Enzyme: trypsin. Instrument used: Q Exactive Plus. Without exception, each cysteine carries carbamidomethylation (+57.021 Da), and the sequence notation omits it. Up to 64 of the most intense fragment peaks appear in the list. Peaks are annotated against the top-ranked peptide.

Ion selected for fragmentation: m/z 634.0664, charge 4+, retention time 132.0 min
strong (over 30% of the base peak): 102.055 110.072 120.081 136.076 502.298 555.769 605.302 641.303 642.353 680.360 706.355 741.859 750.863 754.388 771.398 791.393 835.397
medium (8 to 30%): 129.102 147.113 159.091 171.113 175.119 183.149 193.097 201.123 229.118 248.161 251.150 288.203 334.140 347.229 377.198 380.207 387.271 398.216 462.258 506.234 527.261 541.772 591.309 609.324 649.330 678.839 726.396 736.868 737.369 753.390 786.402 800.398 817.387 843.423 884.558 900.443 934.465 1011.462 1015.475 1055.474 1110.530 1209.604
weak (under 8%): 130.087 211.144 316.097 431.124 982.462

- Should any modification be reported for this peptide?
  Yes, modified as follows: oxidation on M18.

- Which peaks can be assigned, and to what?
  102.055 imm(E), 110.072 imm(H), 120.081 imm(F), 159.091 imm(W), 175.119 y1, 201.123 internal-LD-CO, 229.118 internal-LD, 288.203 y2, 387.271 y3, 502.298 y4, 506.234 b8++, 555.769 b9++, 605.302 b10++, 642.353 y6-CH4SO, 649.330 y5, 678.839 b11++, 706.355 y6, 741.859 b13-H2O++, 750.863 b13++, 753.390 y14-NH3++, 771.398 y7-CH4SO, 791.393 b14-H2O++, 800.398 b14++, 817.387 y7-H2O, 835.397 y7, 934.465 y8, 1011.462 b8, 1110.530 b9, 1209.604 b10

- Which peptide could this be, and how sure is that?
  1. TSWLDDRHVVFGSVVEGM[Oxidation]DVIR: 99%
Probable co-eluting peptide: HLFENLEDGYAFDVTK (3+), giving 147.113 y1, 248.161 y2, 251.150 b2, 347.229 y3, 398.216 b3, 462.258 y4, 527.261 b4, 609.324 y5, 641.303 b5, 680.360 y6, 754.388 b6, 843.423 y7, 900.443 y8, 1015.475 y9, 1055.474 b9